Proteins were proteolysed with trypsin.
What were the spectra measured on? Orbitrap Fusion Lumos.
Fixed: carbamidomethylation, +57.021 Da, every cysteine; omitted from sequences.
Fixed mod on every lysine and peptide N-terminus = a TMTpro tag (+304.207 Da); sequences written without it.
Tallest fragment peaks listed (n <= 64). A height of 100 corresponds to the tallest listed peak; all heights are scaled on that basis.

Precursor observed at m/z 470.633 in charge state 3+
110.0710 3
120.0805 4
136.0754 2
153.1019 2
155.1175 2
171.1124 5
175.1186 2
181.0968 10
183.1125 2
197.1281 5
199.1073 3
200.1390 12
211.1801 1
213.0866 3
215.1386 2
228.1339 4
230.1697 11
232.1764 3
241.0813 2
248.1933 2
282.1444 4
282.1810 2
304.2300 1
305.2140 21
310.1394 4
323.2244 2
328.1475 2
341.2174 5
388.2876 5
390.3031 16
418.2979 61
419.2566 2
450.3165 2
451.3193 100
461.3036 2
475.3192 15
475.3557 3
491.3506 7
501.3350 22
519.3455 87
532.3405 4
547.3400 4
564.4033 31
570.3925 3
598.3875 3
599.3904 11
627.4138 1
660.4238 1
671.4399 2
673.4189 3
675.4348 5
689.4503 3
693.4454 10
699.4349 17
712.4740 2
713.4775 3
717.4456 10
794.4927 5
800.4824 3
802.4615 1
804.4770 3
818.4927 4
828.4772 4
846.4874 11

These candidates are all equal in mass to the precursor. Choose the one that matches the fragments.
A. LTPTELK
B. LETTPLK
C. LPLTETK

A, i.e. LTPTELK. Counting the matched b and y ions gives 8 for A, 5 for B and 2 for C.

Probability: 0.99
Peak identities: 171.1124 [internal-TP-CO] | 181.0968 [internal-TP-H2O] | 199.1073 [internal-TP] | 305.2140 [cleaved tag] | 310.1394 [internal-PTE-H2O] | 328.1475 [internal-PTE] | 390.3031 [a1+] | 418.2979 [b1+] | 451.3193 [y1+] | 491.3506 [a2+] | 501.3350 [b2-H2O+] | 519.3455 [b2+] | 564.4033 [y2+] | 598.3875 [b3-H2O+] | 675.4348 [y3-H2O+] | 689.4503 [a4+] | 693.4454 [y3+] | 699.4349 [b4-H2O+] | 717.4456 [b4+] | 794.4927 [y4+] | 818.4927 [a5+] | 828.4772 [b5-H2O+] | 846.4874 [b5+]